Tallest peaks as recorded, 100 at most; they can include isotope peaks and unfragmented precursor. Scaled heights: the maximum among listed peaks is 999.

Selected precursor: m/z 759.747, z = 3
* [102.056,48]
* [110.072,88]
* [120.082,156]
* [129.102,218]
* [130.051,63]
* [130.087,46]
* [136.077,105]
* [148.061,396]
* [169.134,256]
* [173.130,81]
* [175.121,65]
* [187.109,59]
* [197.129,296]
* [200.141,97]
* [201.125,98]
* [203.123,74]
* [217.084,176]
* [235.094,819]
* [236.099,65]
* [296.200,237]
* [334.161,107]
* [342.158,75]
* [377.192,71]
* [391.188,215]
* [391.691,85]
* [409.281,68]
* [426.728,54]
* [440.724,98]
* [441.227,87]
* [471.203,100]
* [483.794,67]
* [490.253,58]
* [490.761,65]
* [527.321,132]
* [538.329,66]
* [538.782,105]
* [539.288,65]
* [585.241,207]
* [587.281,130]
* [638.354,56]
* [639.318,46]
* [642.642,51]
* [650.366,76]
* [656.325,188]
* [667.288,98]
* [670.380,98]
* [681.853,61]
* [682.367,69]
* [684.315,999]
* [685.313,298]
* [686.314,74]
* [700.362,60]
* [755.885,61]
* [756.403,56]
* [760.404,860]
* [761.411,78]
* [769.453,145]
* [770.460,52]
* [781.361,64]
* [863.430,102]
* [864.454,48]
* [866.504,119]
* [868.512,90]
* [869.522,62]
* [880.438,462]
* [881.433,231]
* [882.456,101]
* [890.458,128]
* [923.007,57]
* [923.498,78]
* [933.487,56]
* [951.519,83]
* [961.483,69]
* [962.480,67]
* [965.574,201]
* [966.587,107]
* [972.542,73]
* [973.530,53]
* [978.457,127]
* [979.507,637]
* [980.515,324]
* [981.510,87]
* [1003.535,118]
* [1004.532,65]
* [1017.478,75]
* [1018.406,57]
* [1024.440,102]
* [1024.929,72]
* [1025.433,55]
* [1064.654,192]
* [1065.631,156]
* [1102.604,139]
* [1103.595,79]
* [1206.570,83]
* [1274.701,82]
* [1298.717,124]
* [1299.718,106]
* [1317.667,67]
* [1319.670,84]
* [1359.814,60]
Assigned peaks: 102.06 [E immonium], 110.07 [H immonium], 120.08 [F immonium], 130.05 [y1-H2O], 148.06 [y1], 169.13 [int(VP-CO)], 187.11 [int(VS)], 197.13 [int(VP)], 200.14 [int(KA)], 217.08 [y2-H2O], 235.09 [y2], 236.10 [y2 isotope], 296.20 [int(VPV)], 334.16 [y3], 342.16 [b3], 391.19 [b7++], 391.69 [b7++ isotope], 409.28 [int(PVVI)], 440.72 [b8++], 441.23 [b8++ isotope], 471.20 [b4], 490.25 [b9++], 538.33 [int(PVVIE)], 538.78 [b10++], 539.29 [b10++ isotope], 585.24 [b5], 667.29 [b6-NH3], 684.32 [b6], 685.31 [b6 isotope], 686.31 [b6 2nd isotope], 781.36 [b7], 880.44 [b8], 890.46 [y8], 923.01 [b17++], 961.48 [b9-H2O], 962.48 [b9-H2O isotope], 972.54 [b18++], 979.51 [b9], 980.52 [b9 isotope], 981.51 [b9 2nd isotope], 1003.54 [y9], 1004.53 [y9 isotope], 1102.60 [y10], 1274.70 [b12], 1298.72 [y12], 1299.72 [y12 isotope]
Potential peptides: {"GFHENVPVVPVVIEKAEVVSE": "firm, 99%"}
Mods: none
Molecular formula: C104H165N25O32
Cleavages seen: 15 of 20
Protein match: Peptidyl-prolyl cis-trans isomerase (C3Y92_08645, A0A4P6I0N0)
Precursor neutral mass: 2276.219 Da
Residues whose order the peaks leave open: G1-H3, E14-E17

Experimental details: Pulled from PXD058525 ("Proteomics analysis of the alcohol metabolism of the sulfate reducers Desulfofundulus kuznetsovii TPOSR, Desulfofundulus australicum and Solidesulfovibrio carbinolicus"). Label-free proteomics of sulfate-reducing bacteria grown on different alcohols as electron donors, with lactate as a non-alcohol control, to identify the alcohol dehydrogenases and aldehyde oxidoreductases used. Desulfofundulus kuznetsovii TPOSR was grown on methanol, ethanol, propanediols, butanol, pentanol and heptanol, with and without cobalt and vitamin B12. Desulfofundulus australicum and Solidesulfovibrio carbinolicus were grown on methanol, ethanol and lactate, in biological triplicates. Experimental condition: material: cells; genotype: wild type; treatment: electron donor: ethanol; dose: 20 mM; medium: sulfate basal medium with cobalt and vitamin B12; time: mid-exponential phase. Protease: trypsin. Mass spectrometer Orbitrap Exploris 480, fragmentation HCD.